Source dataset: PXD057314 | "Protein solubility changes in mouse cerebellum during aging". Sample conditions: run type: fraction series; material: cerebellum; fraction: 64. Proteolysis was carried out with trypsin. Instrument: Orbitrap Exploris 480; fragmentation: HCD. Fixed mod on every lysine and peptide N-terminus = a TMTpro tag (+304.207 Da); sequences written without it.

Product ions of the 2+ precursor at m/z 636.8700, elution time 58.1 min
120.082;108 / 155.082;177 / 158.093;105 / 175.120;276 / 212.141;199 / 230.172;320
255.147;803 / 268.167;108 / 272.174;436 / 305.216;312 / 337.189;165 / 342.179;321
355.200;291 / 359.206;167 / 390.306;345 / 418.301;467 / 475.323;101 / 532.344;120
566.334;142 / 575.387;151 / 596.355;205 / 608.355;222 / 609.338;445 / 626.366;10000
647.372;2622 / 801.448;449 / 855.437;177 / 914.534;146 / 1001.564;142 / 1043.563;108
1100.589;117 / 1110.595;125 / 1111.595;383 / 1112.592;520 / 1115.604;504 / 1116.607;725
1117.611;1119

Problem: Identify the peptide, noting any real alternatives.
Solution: IGGDPGLSPR (very high)

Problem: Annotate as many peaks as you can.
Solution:
internal-PG 155.082
y1-NH3 158.093
y1 175.120
y2-NH3 255.147
internal-PGL 268.167
y2 272.174
tag ion 305.216
y3-NH3 342.179
internal-PGLS 355.200
y3 359.206
a1 390.306
b1 418.301
b2 475.323
b3 532.344
y6-H2O 608.355
y6-NH3 609.338
y6 626.366
b4 647.372
b6 801.448
y9 855.437
b7 914.534
b8 1001.564

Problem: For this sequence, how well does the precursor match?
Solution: Since the calculated m/z is 636.8652, the error works out to +7.5 ppm.

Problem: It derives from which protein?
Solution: 6-phosphofructo-2-kinase/fructose-2,6-bisphosphatase 4 (Pfkfb4, Q6DTY7), residues 268 to 277.